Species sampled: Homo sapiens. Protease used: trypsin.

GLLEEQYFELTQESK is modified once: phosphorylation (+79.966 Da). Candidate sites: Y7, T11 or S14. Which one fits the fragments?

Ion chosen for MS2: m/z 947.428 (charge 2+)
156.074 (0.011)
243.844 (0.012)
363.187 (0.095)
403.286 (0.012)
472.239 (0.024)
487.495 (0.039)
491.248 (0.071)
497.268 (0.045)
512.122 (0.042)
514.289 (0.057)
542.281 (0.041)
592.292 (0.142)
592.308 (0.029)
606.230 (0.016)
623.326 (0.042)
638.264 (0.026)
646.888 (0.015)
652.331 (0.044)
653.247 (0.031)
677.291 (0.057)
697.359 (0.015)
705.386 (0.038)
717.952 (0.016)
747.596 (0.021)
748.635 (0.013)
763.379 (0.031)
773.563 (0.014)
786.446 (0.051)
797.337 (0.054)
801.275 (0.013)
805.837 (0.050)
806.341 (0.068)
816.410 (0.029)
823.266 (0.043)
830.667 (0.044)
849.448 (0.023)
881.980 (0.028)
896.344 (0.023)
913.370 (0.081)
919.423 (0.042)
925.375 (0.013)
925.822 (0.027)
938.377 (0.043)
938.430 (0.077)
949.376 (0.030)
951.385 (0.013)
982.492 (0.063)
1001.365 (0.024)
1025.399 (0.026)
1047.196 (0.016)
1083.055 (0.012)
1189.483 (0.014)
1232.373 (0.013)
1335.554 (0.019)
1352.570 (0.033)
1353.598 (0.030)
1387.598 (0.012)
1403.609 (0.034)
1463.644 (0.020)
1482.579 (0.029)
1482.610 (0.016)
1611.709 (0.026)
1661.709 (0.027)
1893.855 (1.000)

Site: Y7. Peptide: GLLEEQY[Phospho]FELTQESK. For y_5+ at 592.292, y_6+ at 705.386 and b_7+ at 913.370, Y7 gives a match and placement on T11 gives none. It is Y7, and not S14, that fits y_3+ at 363.187, y_5+ at 592.292 and b_7+ at 913.370.

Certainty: almost certain, 99%
Fragment matches: 363.187 y_3+, 491.248 y_4+, 592.292 y_5+, 705.386 y_6+, 1352.570 y_10+, 805.837 y_12++, 542.281 b_5+, 913.370 b_7+, 1189.483 b_9+, 1403.609 b_11+, 816.410 y_7-H2O+, 1335.554 y_10-NH3+, 652.331 b_6-H2O+, 896.344 b_7-NH3+, 514.289 a_5+, 938.430 p-H2O++, 1893.855 p+, 472.239 internal ELTQ, 806.341 y_12++ isotope